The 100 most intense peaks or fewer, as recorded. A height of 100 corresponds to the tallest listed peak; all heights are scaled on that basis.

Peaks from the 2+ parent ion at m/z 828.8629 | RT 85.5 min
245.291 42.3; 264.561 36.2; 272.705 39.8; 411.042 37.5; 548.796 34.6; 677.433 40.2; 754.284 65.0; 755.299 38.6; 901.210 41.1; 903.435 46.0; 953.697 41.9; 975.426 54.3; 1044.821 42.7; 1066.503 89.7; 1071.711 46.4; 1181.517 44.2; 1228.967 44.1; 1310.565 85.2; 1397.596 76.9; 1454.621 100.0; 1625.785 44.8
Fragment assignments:
- y7, 754.28
- b7, 903.44
- b8, 1066.50
- b9, 1181.52
- b10, 1310.57
- b11, 1397.60
- b12, 1454.62
First choice: MWISKQEYDESGPS
Confidence in the match: 90%
Modified residues: none | Chemical formula: C72H105N17O26S | Calculated mass: 1655.7137 Da | Mass error: -1.5 ppm | Share of listed intensity explained: 46% | Bond coverage: 6 of 13 | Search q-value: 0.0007 | Neutral mass: 1655.711 Da | Residues the ladder does not order: M1-E7, P13-S14

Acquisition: Organism of origin: Homo sapiens. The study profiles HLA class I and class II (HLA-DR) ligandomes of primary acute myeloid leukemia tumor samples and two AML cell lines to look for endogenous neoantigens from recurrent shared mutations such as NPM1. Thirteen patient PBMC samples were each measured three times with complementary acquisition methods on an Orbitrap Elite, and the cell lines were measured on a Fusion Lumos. Sample conditions: material: peripheral blood mononuclear cells; clinical group: acute myeloid leukemia; extract: HLA-bound peptides (immunoprecipitation). There was no protease digestion in this experiment. The technique used to fragment the peptides was CID.